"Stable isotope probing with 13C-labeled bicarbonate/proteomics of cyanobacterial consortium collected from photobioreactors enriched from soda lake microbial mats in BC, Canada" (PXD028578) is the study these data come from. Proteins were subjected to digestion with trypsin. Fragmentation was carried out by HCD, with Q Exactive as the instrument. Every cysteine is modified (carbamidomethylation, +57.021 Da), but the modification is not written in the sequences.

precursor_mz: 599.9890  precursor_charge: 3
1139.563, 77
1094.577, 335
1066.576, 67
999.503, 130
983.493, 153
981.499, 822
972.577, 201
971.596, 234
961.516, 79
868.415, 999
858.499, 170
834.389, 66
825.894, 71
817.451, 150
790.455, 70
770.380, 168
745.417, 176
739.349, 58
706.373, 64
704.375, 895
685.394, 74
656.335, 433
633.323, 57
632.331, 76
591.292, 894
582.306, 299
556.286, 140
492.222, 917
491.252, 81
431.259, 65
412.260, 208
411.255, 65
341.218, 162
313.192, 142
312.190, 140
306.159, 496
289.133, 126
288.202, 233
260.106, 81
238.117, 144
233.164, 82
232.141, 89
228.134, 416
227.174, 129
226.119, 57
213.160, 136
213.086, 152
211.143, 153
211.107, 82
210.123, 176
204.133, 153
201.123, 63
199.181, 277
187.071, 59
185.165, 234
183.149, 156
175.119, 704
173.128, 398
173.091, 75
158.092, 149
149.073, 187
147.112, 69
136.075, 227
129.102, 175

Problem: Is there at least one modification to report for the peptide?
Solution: Nope.

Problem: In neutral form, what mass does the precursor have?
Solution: First m/z − 1.00728, then × 3: 1796.945 Da.

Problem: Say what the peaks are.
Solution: y1-17 158.092, y1 175.119, internal LV-28 185.165, internal GE 187.071, internal II-28 199.181, internal DP 213.086, internal LV 213.160, internal II 227.174, y2-17 289.133, y2 306.159, b9^2 491.252, y4 492.222, y5 591.292, b6 656.335, y6 704.375, y7 817.451, b8 868.415, b9 981.499, b10 1094.577

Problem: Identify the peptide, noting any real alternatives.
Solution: AALREDPDIILVGEMR - 99%

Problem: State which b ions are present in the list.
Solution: b6, b8, b9 and b10.